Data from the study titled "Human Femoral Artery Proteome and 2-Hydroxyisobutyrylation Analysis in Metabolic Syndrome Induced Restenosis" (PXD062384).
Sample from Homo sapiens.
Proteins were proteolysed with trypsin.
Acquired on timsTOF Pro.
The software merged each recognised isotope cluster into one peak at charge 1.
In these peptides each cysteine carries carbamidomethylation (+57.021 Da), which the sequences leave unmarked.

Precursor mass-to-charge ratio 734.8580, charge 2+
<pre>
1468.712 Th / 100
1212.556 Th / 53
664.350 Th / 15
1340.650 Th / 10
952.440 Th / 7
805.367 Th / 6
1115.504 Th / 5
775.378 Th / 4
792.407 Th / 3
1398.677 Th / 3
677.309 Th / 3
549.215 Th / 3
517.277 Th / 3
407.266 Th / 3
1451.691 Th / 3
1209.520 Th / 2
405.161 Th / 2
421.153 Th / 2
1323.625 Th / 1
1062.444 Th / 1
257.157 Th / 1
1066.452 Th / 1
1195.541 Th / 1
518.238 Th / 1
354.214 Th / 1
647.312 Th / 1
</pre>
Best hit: AGKPYCQPCFLK [very high, 99%]
Calculated mass: 1467.7003 Da | Error: +0.8 ppm | Explained intensity: 95% | Measured neutral mass: 1467.701 Da
Interpreted peaks:
354.21	b4
405.16	int(PCF)
407.27	y3
421.15	int(PYC)
517.28	b5
549.22	int(PYCQ)
664.35	y5
677.31	b6
775.38	y6-NH3
792.41	y6
805.37	b7
952.44	y7
1062.44	b9
1115.50	y8
1209.52	b10
1212.56	y9
1323.63	y10-NH3
1340.65	y10
1468.71	p